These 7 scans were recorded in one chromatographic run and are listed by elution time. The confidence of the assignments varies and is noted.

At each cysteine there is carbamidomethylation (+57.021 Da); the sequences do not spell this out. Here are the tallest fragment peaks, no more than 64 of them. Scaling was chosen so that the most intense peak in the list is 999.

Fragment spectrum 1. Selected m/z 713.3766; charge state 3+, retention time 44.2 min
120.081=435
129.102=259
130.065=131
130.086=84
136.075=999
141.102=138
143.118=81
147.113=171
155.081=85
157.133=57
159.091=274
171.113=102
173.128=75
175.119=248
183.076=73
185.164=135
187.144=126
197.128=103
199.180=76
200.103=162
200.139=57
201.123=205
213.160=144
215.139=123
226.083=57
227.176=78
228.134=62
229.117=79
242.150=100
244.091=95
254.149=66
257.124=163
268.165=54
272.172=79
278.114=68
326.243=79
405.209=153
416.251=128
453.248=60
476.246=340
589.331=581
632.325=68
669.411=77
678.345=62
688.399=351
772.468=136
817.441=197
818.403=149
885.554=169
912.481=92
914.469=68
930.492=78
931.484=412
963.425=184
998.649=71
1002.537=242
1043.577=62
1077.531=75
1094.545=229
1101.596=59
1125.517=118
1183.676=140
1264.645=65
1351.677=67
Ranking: {"AQGLTITTSGLYNEVLATER as its M+1 isotope": "99%"}
Elemental formula: C92H153N25O33
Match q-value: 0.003
Order not shown by the fragments: A1-Q2, L4-T8, T18-E19
Peak assignments:
120.081=435 ?
129.102=259 ?
130.065=131 ?
130.086=84 ?
136.075=999 imm. Y
141.102=138 ?
143.118=81 internal GL-CO
147.113=171 ?
155.081=85 ?
157.133=57 ?
159.091=274 ?
171.113=102 internal GL
173.128=75 ?
175.119=248 y1
183.076=73 b2-NH3
185.164=135 internal VL-CO
187.144=126 internal LT-CO
197.128=103 internal LT-H2O
199.180=76 ?
200.103=162 b2
200.139=57 ?
201.123=205 internal EV-CO
213.160=144 internal VL
215.139=123 internal LT
226.083=57 internal NE-H2O
227.176=78 ?
228.134=62 ?
229.117=79 internal EV
242.150=100 ?
244.091=95 internal NE
254.149=66 ?
257.124=163 b3
268.165=54 ?
272.172=79 ?
278.114=68 internal YN
326.243=79 ?
405.209=153 y3
416.251=128 ?
453.248=60 b5-H2O
476.246=340 y4
589.331=581 y5
632.325=68 ?
669.411=77 ?
678.345=62 ?
688.399=351 y6
772.468=136 ?
817.441=197 y7
818.403=149 ?
885.554=169 ?
912.481=92 b10-H2O
914.469=68 ?
930.492=78 b10
931.484=412 y8
963.425=184 ?
998.649=71 ?
1002.537=242 ?
1043.577=62 b11
1077.531=75 ?
1094.545=229 y9
1101.596=59 ?
1125.517=118 ?
1183.676=140 ?
1264.645=65 y11
1351.677=67 y12

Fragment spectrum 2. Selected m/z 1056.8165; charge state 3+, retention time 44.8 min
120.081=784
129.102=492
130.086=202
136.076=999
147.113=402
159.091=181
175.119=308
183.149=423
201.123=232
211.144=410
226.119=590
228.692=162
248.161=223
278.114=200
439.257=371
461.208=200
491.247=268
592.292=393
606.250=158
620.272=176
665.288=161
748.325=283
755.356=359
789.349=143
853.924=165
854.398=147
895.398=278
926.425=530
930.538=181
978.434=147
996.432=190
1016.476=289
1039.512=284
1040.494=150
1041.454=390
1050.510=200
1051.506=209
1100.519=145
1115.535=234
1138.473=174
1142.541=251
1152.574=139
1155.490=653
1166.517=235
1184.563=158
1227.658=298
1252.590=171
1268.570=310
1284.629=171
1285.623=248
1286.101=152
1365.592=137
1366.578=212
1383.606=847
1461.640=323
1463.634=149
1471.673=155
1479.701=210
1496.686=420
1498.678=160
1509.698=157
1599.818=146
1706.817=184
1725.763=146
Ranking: {"AAFGSDAQFTSTYNPLIDLNDGNYTNETK as its M+1 isotope": "85%", "AAFGSDAQFTSTYN(deam)PLIDLNDGNYTNETK": "10%"}
A deamidated peptide is hard to tell from a heavier isotope of the unmodified one.
Elemental formula: C138H203N35O51
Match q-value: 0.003
Order not shown by the fragments: A1-A7, S11-N14, P15-L16, G22-N23, N26-E27
Peak assignments, assuming the first:
120.081=784 imm. F
129.102=492 y1-H2O
130.086=202 y1-NH3
136.076=999 imm. Y
147.113=402 y1
159.091=181 ?
175.119=308 ?
183.149=423 internal PL-CO
201.123=232 ?
211.144=410 internal PL
226.119=590 ?
228.692=162 ?
248.161=223 y2
278.114=200 internal YN
439.257=371 internal PLID
461.208=200 ?
491.247=268 y4
592.292=393 y5
606.250=158 ?
620.272=176 b7
665.288=161 ?
748.325=283 b8
755.356=359 y6
789.349=143 ?
853.924=165 y15++
854.398=147 ?
895.398=278 b9
926.425=530 y8
930.538=181 ?
978.434=147 b10-H2O
996.432=190 b10
1016.476=289 ?
1039.512=284 ?
1040.494=150 ?
1041.454=390 y9
1050.510=200 ?
1051.506=209 ?
1100.519=145 ?
1115.535=234 ?
1138.473=174 y10-NH3
1142.541=251 ?
1152.574=139 ?
1155.490=653 y10
1166.517=235 b12-H2O
1184.563=158 ?
1227.658=298 ?
1252.590=171 ?
1268.570=310 y11
1284.629=171 ?
1285.623=248 ?
1286.101=152 ?
1365.592=137 y12-H2O
1366.578=212 y12-NH3
1383.606=847 y12
1461.640=323 b14
1463.634=149 ?
1471.673=155 ?
1479.701=210 ?
1496.686=420 y13
1498.678=160 ?
1509.698=157 ?
1599.818=146 ?
1706.817=184 y15
1725.763=146 ?

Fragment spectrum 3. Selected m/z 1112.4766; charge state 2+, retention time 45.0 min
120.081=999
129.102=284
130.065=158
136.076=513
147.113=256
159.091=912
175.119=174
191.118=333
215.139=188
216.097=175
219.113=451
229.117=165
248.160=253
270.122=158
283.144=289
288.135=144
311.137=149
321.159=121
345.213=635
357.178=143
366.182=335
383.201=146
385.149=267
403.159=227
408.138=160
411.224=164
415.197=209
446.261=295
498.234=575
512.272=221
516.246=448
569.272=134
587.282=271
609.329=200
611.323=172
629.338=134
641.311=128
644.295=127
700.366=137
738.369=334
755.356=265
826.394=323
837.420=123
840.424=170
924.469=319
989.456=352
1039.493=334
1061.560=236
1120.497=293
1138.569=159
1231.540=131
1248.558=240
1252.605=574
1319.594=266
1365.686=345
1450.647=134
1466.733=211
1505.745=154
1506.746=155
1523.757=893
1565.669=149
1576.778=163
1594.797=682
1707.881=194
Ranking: {"AFFYEDMAQMYANETYTK as its M+1 isotope": "99%"}
Elemental formula: C101H139N21O32S2
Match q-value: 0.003
Order not shown by the fragments: A1-F2, Y4-E5
Peak assignments:
120.081=999 imm. F
129.102=284 y1-H2O
130.065=158 ?
136.076=513 imm. Y
147.113=256 y1
159.091=912 ?
175.119=174 ?
191.118=333 a2
215.139=188 ?
216.097=175 ?
219.113=451 b2
229.117=165 ?
248.160=253 y2
270.122=158 ?
283.144=289 ?
288.135=144 ?
311.137=149 ?
321.159=121 ?
345.213=635 ?
357.178=143 ?
366.182=335 b3
383.201=146 ?
385.149=267 ?
403.159=227 ?
408.138=160 internal YED
411.224=164 y3
415.197=209 ?
446.261=295 ?
498.234=575 ?
512.272=221 y4
516.246=448 ?
569.272=134 ?
587.282=271 ?
609.329=200 ?
611.323=172 ?
629.338=134 ?
641.311=128 y5
644.295=127 ?
700.366=137 ?
738.369=334 ?
755.356=265 y6
826.394=323 y7
837.420=123 ?
840.424=170 ?
924.469=319 ?
989.456=352 y8
1039.493=334 ?
1061.560=236 ?
1120.497=293 y9
1138.569=159 ?
1231.540=131 y10-NH3
1248.558=240 y10
1252.605=574 ?
1319.594=266 y11
1365.686=345 ?
1450.647=134 y12
1466.733=211 ?
1505.745=154 ?
1506.746=155 ?
1523.757=893 ?
1565.669=149 y13
1576.778=163 ?
1594.797=682 ?
1707.881=194 ?

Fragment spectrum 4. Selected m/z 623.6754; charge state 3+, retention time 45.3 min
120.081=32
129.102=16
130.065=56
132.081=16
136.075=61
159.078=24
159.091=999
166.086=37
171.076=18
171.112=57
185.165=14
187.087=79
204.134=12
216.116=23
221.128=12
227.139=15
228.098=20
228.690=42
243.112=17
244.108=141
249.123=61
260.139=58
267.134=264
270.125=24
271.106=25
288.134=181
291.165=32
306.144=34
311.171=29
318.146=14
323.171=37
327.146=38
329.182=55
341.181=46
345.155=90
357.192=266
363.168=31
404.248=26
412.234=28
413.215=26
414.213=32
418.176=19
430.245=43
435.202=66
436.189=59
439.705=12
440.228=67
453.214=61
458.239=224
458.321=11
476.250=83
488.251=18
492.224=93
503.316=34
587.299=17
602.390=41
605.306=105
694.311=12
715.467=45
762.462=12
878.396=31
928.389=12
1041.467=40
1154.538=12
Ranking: {"LPQHTDADYILVVLSGK": "90%"}
Elemental formula: C85H137N21O26
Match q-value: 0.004
Order not shown by the fragments: L1-D8, G16-K17
Peak assignments:
120.081=32 ?
129.102=16 y1-H2O
130.065=56 ?
132.081=16 ?
136.075=61 imm. Y
159.078=24 ?
159.091=999 ?
166.086=37 ?
171.076=18 ?
171.112=57 ?
185.165=14 ?
187.087=79 ?
204.134=12 y2
216.116=23 ?
221.128=12 ?
227.139=15 ?
228.098=20 ?
228.690=42 ?
243.112=17 ?
244.108=141 ?
249.123=61 ?
260.139=58 ?
267.134=264 ?
270.125=24 ?
271.106=25 ?
288.134=181 ?
291.165=32 y3
306.144=34 ?
311.171=29 ?
318.146=14 ?
323.171=37 ?
327.146=38 ?
329.182=55 ?
341.181=46 ?
345.155=90 ?
357.192=266 ?
363.168=31 ?
404.248=26 y4
412.234=28 ?
413.215=26 ?
414.213=32 ?
418.176=19 ?
430.245=43 ?
435.202=66 ?
436.189=59 ?
439.705=12 b8++
440.228=67 ?
453.214=61 ?
458.239=224 ?
458.321=11 ?
476.250=83 ?
488.251=18 ?
492.224=93 ?
503.316=34 y5
587.299=17 ?
602.390=41 y6
605.306=105 ?
694.311=12 ?
715.467=45 y7
762.462=12 ?
878.396=31 b8
928.389=12 ?
1041.467=40 b9
1154.538=12 b10

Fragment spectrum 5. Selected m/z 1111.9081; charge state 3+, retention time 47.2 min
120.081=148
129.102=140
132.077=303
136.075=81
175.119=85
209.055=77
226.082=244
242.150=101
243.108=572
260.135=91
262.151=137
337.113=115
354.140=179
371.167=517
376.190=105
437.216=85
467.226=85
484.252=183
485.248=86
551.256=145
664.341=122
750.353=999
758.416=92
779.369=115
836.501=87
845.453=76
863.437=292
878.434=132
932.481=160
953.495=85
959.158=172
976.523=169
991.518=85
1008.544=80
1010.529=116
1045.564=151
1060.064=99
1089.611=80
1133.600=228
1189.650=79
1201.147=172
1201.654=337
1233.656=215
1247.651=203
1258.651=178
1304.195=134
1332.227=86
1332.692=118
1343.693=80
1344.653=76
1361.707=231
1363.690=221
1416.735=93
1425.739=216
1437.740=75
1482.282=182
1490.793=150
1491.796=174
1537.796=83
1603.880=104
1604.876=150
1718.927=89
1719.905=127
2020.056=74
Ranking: no confident match

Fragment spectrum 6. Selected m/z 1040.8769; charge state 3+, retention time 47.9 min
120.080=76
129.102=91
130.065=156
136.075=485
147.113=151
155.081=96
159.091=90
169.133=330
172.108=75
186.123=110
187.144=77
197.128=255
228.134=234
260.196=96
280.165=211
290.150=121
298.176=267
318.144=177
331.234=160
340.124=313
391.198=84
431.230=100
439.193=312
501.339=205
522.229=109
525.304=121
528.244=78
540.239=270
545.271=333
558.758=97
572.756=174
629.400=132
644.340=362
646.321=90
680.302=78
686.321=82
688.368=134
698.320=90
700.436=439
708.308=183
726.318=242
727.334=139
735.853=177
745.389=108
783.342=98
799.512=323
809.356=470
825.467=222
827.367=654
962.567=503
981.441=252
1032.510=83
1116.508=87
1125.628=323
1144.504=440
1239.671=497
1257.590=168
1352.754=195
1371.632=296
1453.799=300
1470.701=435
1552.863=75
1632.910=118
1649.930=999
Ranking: {"SDHVTWTPGYINVPVTLNYYVAQGLALK as its M+1 isotope": "99%"}
Elemental formula: C146H219N35O41
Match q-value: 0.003
Order not shown by the fragments: S1-H3, P8-G9, Y20-V21, G24-L25
Peak assignments:
120.080=76 ?
129.102=91 y1-H2O
130.065=156 ?
136.075=485 imm. Y
147.113=151 y1
155.081=96 internal PG
159.091=90 imm. W
169.133=330 internal VP-CO
172.108=75 ?
186.123=110 ?
187.144=77 ?
197.128=255 internal VP
228.134=234 internal IN
260.196=96 y2
280.165=211 internal PVT-H2O
290.150=121 ?
298.176=267 internal PVT
318.144=177 internal PGY
331.234=160 y3
340.124=313 b3
391.198=84 internal YIN
431.230=100 internal PGYI
439.193=312 b4
501.339=205 y5
522.229=109 b5-H2O
525.304=121 internal PVTLN
528.244=78 ?
540.239=270 b5
545.271=333 internal PGYIN
558.758=97 ?
572.756=174 b10++
629.400=132 y6
644.340=362 internal PGYINV
646.321=90 ?
680.302=78 ?
686.321=82 b12++
688.368=134 internal PVTLNY
698.320=90 a6
700.436=439 y7
708.308=183 b6-H2O
726.318=242 b6
727.334=139 b13-NH3++
735.853=177 b13++
745.389=108 ?
783.342=98 ?
799.512=323 ?
809.356=470 b7-H2O
825.467=222 y15++
827.367=654 b7
962.567=503 y9
981.441=252 b9
1032.510=83 ?
1116.508=87 a10
1125.628=323 y10
1144.504=440 b10
1239.671=497 y11
1257.590=168 b11
1352.754=195 y12
1371.632=296 b12
1453.799=300 y13
1470.701=435 b13
1552.863=75 y14
1632.910=118 y15-NH3
1649.930=999 y15

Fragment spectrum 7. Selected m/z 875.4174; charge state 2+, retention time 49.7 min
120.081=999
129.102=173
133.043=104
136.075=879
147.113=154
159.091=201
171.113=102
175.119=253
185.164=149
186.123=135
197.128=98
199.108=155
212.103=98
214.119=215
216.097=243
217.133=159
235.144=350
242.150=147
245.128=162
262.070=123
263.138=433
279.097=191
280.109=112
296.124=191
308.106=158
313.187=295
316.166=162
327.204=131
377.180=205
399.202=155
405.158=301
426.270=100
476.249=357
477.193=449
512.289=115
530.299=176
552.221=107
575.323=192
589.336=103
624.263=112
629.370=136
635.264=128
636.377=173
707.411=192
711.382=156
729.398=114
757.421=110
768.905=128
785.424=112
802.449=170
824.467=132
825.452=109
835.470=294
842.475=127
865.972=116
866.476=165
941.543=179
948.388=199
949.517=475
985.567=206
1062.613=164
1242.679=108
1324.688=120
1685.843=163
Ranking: {"VYVNVLNPFCFTNY": "75%"}
Peak assignments:
120.081=999 imm. F
129.102=173 ?
133.043=104 imm. C(cam)
136.075=879 imm. Y
147.113=154 ?
159.091=201 ?
171.113=102 ?
175.119=253 ?
185.164=149 ?
186.123=135 ?
197.128=98 ?
199.108=155 ?
212.103=98 ?
214.119=215 ?
216.097=243 ?
217.133=159 ?
235.144=350 a2
242.150=147 ?
245.128=162 b2-H2O
262.070=123 ?
263.138=433 b2
279.097=191 y2-NH3
280.109=112 ?
296.124=191 y2
308.106=158 ?
313.187=295 internal VNV
316.166=162 ?
327.204=131 internal NVL
377.180=205 internal YVN
399.202=155 ?
405.158=301 internal PFC
426.270=100 internal VNVL
476.249=357 b4
477.193=449 ?
512.289=115 ?
530.299=176 ?
552.221=107 ?
575.323=192 b5
589.336=103 ?
624.263=112 ?
629.370=136 ?
635.264=128 ?
636.377=173 ?
707.411=192 ?
711.382=156 ?
729.398=114 ?
757.421=110 ?
768.905=128 ?
785.424=112 b7-NH3
802.449=170 b7
824.467=132 ?
825.452=109 ?
835.470=294 ?
842.475=127 ?
865.972=116 ?
866.476=165 ?
941.543=179 ?
948.388=199 y7
949.517=475 ?
985.567=206 ?
1062.613=164 ?
1242.679=108 ?
1324.688=120 ?
1685.843=163 ?

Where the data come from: The sample was digested using trypsin. Tandem mass spectra were obtained on Q Exactive HF by means of HCD fragmentation.